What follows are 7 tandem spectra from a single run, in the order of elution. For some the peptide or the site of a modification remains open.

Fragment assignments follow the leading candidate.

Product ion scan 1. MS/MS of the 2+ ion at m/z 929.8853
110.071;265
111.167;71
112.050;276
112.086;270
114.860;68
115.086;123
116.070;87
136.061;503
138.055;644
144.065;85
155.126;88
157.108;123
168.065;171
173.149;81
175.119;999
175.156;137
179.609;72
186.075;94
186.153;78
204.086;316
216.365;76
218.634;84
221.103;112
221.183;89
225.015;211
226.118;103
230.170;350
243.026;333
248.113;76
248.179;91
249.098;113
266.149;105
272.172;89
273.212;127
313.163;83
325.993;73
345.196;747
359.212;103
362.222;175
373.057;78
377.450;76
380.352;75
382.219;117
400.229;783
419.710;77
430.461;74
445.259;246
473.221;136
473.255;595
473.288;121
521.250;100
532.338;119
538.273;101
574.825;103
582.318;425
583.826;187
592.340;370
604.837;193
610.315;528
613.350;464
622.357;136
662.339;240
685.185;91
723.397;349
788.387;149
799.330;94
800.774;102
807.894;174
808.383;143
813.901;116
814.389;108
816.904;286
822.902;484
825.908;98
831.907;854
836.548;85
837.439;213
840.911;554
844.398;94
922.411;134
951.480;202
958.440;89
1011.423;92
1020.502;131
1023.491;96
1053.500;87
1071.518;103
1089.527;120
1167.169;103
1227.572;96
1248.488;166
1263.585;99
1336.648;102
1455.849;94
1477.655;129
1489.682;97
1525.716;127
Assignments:
Imm-H 110.071
Imm-R-NH3 112.086
y1-H2O 157.108
y1 175.119
intact tag 230.170
b1 345.196
y3-H2O 382.219
y3 400.229
a2 445.259
b2 473.255
a3 582.318
b3 610.315
b4 723.397
b5 837.439
b6 951.480
b7-H2O 1020.502
Match: [+229.1629]-DQHLNNSSS[+79.9663]S[+79.9663]PQR 40%; else [+229.1629]-DQHLNNS[+79.9663]SSS[+79.9663]PQR 30%; else [+229.1629]-DQHLNNSS[+79.9663]SS[+79.9663]PQR 25%
Localization is not certain.
Precursor neutral mass: 1857.756 Da

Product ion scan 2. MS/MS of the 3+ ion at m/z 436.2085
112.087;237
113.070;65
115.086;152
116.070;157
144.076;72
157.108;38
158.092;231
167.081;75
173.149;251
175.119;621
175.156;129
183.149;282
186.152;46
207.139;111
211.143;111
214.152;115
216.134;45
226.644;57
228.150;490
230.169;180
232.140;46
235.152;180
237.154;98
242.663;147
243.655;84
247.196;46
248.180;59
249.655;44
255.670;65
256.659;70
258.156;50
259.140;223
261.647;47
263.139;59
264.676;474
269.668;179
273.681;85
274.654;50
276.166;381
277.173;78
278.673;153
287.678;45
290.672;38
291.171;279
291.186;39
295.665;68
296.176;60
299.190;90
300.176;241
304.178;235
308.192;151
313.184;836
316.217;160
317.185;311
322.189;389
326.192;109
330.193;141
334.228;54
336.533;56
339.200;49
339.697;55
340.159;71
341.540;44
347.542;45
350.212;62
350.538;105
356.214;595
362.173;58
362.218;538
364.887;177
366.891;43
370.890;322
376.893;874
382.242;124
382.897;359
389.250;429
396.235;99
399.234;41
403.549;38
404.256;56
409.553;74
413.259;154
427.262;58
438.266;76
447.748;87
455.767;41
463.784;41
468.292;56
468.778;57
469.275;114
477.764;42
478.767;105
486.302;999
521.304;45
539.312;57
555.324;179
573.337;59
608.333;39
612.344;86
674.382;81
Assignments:
Imm-R-NH3 112.087
y1-H2O 157.108
y1-NH3 158.092
y1 175.119
b2-H3PO4^2+ 228.150
intact tag 230.169
y4^2+ 243.655
y2-H2O 258.156
y2-NH3 259.140
y2 276.166
b3-H3PO4^2+ 278.673
b4-H3PO4^2+ 362.173
y3 389.250
prec-H3PO4^3+ 403.549
y4-H2O 468.292
y4-NH3 469.275
y4 486.302
y5-H3PO4 555.324
Match: [+229.1629]-S[+79.9663]RTS[+79.9663]PITR 90%; else [+229.1629]-SRT[+79.9663]S[+79.9663]PITR 5%
Localization is not certain.
Modified residues: a TMT 6/10/11-plex tag on the N-terminus, phosphorylation on S1 and phosphorylation on S4; Mass error: -0.7 ppm; Bonds covered: 4 of 7; Precursor neutral mass: 1305.604 Da

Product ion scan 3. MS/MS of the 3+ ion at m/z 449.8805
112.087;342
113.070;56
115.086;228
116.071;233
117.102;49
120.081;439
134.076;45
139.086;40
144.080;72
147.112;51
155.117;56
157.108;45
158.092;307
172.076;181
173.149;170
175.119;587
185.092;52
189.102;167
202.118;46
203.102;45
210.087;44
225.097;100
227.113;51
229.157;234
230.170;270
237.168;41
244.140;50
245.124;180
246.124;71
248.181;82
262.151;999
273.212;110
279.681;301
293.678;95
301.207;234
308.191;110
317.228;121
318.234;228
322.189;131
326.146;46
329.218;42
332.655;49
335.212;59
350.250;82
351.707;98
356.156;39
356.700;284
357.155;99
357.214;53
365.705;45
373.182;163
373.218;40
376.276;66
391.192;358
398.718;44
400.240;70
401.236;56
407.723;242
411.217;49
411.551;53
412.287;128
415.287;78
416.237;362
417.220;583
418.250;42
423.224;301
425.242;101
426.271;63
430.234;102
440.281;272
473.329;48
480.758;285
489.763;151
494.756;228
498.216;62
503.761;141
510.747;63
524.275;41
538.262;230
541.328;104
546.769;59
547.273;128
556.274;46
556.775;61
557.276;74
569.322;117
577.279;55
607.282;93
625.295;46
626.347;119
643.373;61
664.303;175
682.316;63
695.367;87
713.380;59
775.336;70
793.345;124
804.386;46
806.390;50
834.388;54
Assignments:
Imm-R-NH3 112.087
Imm-F 120.081
y1-H2O 157.108
y1-NH3 158.092
y1 175.119
b2^2+ 229.157
intact tag 230.170
y2-H2O 244.140
y2-NH3 245.124
y2 262.151
a1 273.212
b3^2+ 293.678
b1 301.207
b4^2+ 322.189
y6-H3PO4^2+ 332.655
b5-H3PO4^2+ 356.700
y3-H2O 373.182
y3 391.192
prec-H3PO4^3+ 417.220
b6-H3PO4^2+ 430.234
b2-NH3 440.281
b7-H3PO4^2+ 494.756
y4 538.262
b3-NH3 569.322
y5-H3PO4 607.282
b4-NH3 626.347
b4 643.373
y6-H3PO4 664.303
b5-NH3 793.345
Match: [+229.1629]-AREGS[+79.9663]FESR 99%
Modified residues: a TMT 6/10/11-plex tag on the N-terminus and phosphorylation on S5; Mass error: +1.0 ppm; Bonds covered: 8 of 8; Precursor neutral mass: 1346.620 Da

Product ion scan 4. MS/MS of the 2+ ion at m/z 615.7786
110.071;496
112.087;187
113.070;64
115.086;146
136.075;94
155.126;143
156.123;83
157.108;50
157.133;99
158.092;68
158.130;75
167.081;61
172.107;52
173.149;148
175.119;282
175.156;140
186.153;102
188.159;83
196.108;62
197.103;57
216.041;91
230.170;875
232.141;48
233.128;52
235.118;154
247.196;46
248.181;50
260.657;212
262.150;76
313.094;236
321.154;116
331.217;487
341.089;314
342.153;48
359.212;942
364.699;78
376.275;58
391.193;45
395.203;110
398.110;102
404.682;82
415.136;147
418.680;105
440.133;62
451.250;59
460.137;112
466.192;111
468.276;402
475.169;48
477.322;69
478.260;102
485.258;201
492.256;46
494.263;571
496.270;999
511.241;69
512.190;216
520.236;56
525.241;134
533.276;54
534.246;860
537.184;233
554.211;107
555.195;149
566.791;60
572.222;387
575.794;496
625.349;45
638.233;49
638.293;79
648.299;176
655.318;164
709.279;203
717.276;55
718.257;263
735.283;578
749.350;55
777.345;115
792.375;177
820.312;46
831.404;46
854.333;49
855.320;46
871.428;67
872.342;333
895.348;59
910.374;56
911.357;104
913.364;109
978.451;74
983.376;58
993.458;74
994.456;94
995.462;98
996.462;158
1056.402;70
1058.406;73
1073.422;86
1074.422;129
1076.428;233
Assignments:
Imm-H 110.071
Imm-R-NH3 112.087
Imm-Y 136.075
Imm-Y(ph) 216.041
intact tag 230.170
y2-NH3 321.154
a1 331.217
b1 359.212
y3 395.203
int. PY[+79.9663]G 398.110
b4^2+ 418.680
a2 468.276
b2-H2O 478.260
b2 496.270
b6^2+ 525.241
int. PY[+79.9663]GR 554.211
prec-H3PO4^2+ 566.791
y4 638.233
y5-NH3 718.257
y5 735.283
y6-NH3 855.320
y6 872.342
Match: [+229.1629]-EHPY[+79.9663]GRY 98%
Modified residues: a TMT 6/10/11-plex tag on the N-terminus and phosphorylation on Y4; Mass error: -0.6 ppm; Bonds covered: 5 of 6; Precursor neutral mass: 1229.543 Da

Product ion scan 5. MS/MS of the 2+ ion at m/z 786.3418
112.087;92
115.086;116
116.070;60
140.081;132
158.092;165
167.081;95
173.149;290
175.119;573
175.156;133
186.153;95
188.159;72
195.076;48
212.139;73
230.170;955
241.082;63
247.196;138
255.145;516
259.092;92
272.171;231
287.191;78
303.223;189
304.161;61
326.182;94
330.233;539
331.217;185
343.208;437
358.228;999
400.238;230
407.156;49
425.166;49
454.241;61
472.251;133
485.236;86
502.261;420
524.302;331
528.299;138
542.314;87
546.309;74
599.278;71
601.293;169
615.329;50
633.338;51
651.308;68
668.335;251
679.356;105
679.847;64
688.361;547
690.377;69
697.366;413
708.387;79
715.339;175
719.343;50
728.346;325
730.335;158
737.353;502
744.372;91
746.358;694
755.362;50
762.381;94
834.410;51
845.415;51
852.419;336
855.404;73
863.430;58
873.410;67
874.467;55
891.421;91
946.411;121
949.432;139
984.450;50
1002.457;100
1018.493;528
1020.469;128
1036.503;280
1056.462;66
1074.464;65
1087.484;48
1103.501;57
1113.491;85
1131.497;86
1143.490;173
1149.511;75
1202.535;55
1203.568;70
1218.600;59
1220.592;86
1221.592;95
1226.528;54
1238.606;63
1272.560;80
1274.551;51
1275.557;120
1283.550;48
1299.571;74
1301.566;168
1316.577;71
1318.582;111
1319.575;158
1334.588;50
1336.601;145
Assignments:
Imm-R-NH3 112.087
y1-NH3 158.092
y1 175.119
intact tag 230.170
y2-NH3 255.145
y2 272.171
a1 303.223
y3-NH3 326.182
b1 331.217
y3 343.208
b2-H3PO4 400.238
y4-H2O 454.241
y4 472.251
b3-H3PO4 528.299
y5 601.293
b4-H3PO4 615.329
y6 730.335
prec-H3PO4^2+ 737.353
b5-H3PO4 744.372
b6-H3PO4 873.410
y8 946.411
b7-H3PO4 1002.457
y9-H2O 1056.462
y9 1074.464
b8-H3PO4 1131.497
y10-H3PO4 1143.490
b9-H3PO4 1202.535
Match: [+229.1629]-TS[+79.9663]QSEEEEAPR 95%
Modified residues: a TMT 6/10/11-plex tag on the N-terminus and phosphorylation on S2; Mass error: -1.6 ppm; Bonds covered: 9 of 10; Precursor neutral mass: 1570.669 Da

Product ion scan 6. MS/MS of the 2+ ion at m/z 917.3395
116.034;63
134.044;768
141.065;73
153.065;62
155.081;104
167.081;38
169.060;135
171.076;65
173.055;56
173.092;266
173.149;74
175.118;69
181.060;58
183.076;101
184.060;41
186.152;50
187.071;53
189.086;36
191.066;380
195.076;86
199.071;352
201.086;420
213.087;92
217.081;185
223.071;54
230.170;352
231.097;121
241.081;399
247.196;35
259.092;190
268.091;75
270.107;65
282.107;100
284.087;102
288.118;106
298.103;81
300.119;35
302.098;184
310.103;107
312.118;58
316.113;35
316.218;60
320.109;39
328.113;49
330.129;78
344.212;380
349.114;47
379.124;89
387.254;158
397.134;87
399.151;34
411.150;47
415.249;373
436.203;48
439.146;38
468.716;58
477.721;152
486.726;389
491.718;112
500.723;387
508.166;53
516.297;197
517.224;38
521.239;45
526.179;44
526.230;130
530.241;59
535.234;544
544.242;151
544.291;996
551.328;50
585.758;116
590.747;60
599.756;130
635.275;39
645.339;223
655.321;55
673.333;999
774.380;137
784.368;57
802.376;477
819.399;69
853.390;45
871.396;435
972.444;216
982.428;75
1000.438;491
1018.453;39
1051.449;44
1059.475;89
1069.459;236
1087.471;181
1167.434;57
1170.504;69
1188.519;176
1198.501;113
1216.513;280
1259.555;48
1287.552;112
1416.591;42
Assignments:
y1-H2O 116.034
y1 134.044
int. EG-H2O 169.060
y2-H2O 173.055
int. AE-CO 173.092
int. AE-H2O 183.076
int. EG 187.071
int. ES-CO 189.086
y2 191.066
int. ES-H2O 199.071
int. AE 201.086
int. ES 217.081
intact tag 230.170
int. EE-CO 231.097
int. EE-H2O 241.081
int. EE 259.092
int. SEA-H2O 270.107
int. SEA 288.118
int. EEG-H2O 298.103
y3-H2O 302.098
int. AEE-H2O 312.118
int. EEG 316.113
a1 316.218
y3 320.109
int. AEE 330.129
b1 344.212
a2 387.254
b2 415.249
a3 516.297
b3 544.291
a4 645.339
b4-H2O 655.321
b4 673.333
a5 774.380
b5-H2O 784.368
b5 802.376
b6-H3PO4 871.396
b7-H3PO4 1000.438
b8-H3PO4 1087.471
b8-H2O 1167.434
b9-H3PO4 1216.513
b10-H3PO4 1287.552
b11-H3PO4 1416.591
Match: [+229.1629]-NAEEES[+79.9663]ESEAEEGD 98%
Modified residues: a TMT 6/10/11-plex tag on the N-terminus and phosphorylation on S6; Mass error: -1.7 ppm; Bonds covered: 8 of 13; Precursor neutral mass: 1832.664 Da

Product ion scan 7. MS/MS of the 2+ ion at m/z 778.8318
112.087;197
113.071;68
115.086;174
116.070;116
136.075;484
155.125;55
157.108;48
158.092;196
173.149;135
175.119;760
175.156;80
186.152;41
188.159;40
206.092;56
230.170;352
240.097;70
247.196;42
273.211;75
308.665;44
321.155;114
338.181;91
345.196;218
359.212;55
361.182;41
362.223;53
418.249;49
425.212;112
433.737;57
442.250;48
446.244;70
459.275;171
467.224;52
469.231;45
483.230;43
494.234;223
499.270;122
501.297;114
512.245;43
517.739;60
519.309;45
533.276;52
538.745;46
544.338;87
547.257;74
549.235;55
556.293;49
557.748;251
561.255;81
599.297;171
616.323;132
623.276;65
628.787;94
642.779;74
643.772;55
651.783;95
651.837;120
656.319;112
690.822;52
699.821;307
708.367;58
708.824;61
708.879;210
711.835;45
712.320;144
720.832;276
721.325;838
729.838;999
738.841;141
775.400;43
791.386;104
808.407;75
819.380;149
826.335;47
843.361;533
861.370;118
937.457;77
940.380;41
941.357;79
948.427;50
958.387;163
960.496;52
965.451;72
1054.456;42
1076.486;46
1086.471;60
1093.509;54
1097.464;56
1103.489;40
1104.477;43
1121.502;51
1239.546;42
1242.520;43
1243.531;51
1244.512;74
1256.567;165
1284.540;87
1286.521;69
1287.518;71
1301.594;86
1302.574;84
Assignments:
Imm-R-NH3 112.087
Imm-Y 136.075
y1-H2O 157.108
y1-NH3 158.092
y1 175.119
intact tag 230.170
y2-NH3 321.155
y2 338.181
b1 345.196
y3 425.212
b6^2+ 483.230
y4-H3PO4 494.234
b2 501.297
b7-H3PO4^2+ 517.739
y9-H3PO4^2+ 557.748
b8-H3PO4^2+ 561.255
b3-NH3 599.297
b3 616.323
y5-H3PO4 623.276
b4-NH3 656.319
prec-H3PO4^2+ 729.838
b5-NH3 819.380
y7-H3PO4 843.361
a6 937.457
b6-NH3 948.427
y8-H3PO4 958.387
b6 965.451
b8-H3PO4 1121.502
Match: [+229.1629]-DRDGYES[+79.9663]SYR 90%; else [+229.1629]-DRDGYESS[+79.9663]YR 5%
Localization is not certain.
Modified residues: a TMT 6/10/11-plex tag on the N-terminus and phosphorylation on S7; Mass error: -1.1 ppm; Bonds covered: 7 of 9; Precursor neutral mass: 1555.649 Da

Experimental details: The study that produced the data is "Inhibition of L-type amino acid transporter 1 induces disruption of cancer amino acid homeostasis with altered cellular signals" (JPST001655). Sample source (organism): Homo sapiens. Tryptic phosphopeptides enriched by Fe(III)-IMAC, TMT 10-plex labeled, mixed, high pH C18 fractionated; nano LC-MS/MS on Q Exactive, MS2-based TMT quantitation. The sample: material: biliary tract cancer cells; strain: KKU-100; time: 15 min; extract: Fe(III)-IMAC phosphopeptide enrichment. The sample was digested using trypsin. The experiment used Q Exactive as its mass spectrometer.